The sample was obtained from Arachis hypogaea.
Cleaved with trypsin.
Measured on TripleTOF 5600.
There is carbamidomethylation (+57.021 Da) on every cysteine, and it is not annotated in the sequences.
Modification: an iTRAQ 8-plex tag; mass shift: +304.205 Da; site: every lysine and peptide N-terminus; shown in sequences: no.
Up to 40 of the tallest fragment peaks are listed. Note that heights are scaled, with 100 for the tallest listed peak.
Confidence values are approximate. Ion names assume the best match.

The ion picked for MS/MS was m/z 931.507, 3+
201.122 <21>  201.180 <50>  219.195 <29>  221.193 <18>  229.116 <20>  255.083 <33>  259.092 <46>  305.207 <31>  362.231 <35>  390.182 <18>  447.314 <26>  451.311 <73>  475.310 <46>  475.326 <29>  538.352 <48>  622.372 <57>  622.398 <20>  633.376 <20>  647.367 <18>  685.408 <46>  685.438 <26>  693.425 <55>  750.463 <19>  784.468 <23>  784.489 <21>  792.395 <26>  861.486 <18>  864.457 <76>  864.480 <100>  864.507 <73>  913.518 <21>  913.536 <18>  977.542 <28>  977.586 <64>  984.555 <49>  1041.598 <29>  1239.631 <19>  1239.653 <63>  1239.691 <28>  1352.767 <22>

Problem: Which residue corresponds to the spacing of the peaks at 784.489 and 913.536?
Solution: Here the gap is 129.047, a match for glutamate (E) with its residue mass of 129.043.

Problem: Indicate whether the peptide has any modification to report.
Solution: No modifications to list.

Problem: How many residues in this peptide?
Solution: 21 amino acid residues.

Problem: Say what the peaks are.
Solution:
864.480 → b6
451.311 → y1
977.586 → b7
1239.653 → b9
693.425 → b4
984.555 → y6
538.352 → y2
475.310 → b2
685.408 → y3
362.231 → b1
1352.767 → b10
784.489 → y4
201.122 → internal DL-CO
229.116 → internal DL
622.398 → b3
913.536 → y5

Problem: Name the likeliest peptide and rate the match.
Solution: {"GIFAGNIFDLGSAQLAEVFSK": "secure"}

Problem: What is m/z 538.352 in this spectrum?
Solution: The annotation at m/z 538.352 is y2, which stands for the last 2 residues (SK), charge 1+.

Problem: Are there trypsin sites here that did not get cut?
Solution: None present.

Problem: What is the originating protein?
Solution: Damage-control phosphatase ARMT1-like metal-binding domain-containing protein (Ahy_B05g074163, A0A444YYF0), residues 158 to 178; it is shared, with other genes numbering 1.